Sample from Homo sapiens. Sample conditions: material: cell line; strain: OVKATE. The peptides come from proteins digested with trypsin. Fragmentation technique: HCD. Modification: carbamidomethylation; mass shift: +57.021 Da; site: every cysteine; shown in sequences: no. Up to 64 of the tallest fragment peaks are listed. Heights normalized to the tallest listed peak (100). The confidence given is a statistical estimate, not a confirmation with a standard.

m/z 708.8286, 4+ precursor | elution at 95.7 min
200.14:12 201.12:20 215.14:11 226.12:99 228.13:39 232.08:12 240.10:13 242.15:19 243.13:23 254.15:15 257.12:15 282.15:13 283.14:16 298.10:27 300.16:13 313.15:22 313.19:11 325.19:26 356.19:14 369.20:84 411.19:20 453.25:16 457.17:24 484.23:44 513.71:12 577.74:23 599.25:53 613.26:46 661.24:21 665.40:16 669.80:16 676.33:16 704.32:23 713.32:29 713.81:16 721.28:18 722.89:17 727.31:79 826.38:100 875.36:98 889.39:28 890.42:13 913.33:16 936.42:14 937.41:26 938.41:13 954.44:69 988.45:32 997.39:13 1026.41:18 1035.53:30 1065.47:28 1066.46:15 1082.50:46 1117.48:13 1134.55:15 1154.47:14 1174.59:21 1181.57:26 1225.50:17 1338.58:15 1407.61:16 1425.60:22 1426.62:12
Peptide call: HCAYEHDIQALSPQVQQVQDDGHR picked at isotope +1 [very likely]
Mods: only the fixed ones; Elemental formula: C118H179N39O41S; Calculated mass: 2830.2841 Da; Matched intensity: 68%; Bonds covered: 16 of 23; Observed mass: 2831.285 Da (M+1 peak); Residues the ladder does not order: H1-C2, A3-E5, H6-D7, P13-Q14, G22-R24
Assignments: 369.20 is y3; 484.23 is y4; 599.25 is y5; 727.31 is y6; 826.38 is y7; 954.44 is y8; 1082.50 is y9; 1181.57 is y10; 298.10 is b2; 661.24 is b5; 913.33 is b7; 457.17 is b7(2+); 1026.41 is b8; 513.71 is b8(2+); 1154.47 is b9; 577.74 is b9(2+); 1225.50 is b10; 613.26 is b10(2+); 1338.58 is b11; 669.80 is b11(2+); 713.32 is b12(2+); 936.42 is y8-H2O; 937.41 is y8-NH3; 1065.47 is y9-NH3; 1407.61 is b12-H2O; 704.32 is prec-NH3(4+); 200.14 is internal QV-CO; 201.12 is internal LS; 226.12 is internal PQ; 228.13 is internal QV; 242.15 is internal IQ; 257.12 is internal QQ; 313.15 is internal SPQ; 313.19 is internal IQA; 325.19 is internal PQV; 356.19 is internal QVQ; 453.25 is internal PQVQ